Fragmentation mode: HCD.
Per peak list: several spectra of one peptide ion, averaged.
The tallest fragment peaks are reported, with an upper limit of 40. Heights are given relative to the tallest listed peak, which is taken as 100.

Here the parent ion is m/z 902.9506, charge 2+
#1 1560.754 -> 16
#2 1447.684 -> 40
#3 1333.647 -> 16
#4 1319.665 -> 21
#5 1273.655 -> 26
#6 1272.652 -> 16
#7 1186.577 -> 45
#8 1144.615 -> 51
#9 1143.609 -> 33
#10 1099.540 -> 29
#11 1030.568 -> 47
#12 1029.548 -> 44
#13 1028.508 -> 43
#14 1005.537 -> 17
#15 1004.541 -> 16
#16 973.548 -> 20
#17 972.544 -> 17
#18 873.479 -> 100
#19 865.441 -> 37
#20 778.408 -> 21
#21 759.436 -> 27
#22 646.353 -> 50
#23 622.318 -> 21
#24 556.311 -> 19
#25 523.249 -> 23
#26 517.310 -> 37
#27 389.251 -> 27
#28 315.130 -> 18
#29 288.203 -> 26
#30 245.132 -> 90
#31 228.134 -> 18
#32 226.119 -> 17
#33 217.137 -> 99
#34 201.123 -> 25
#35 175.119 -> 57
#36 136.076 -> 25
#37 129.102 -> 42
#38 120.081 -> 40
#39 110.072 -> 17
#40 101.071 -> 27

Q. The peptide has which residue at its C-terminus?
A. The residue is lysine (K).

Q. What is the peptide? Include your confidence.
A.
#1 MIIGGFSAYSGVVDW[Trp->Kynurenin]AK (prob. 0.99)

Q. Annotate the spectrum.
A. a2 (217.14), b2 (245.13), y11 (1186.58), y9 (1028.51), y1-H2O (129.10), y14 (1447.68), imm F (120.08), y8 (865.44), y10 (1099.54), imm Y (136.08), y2-NH3 (201.12), y4 (523.25), y7 (778.41), y5 (622.32), internal IGG (228.13), y15 (1560.75), y12 (1333.65)

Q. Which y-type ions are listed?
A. y4, y5, y7, y8, y9, y10, y11, y12, y14 and y15.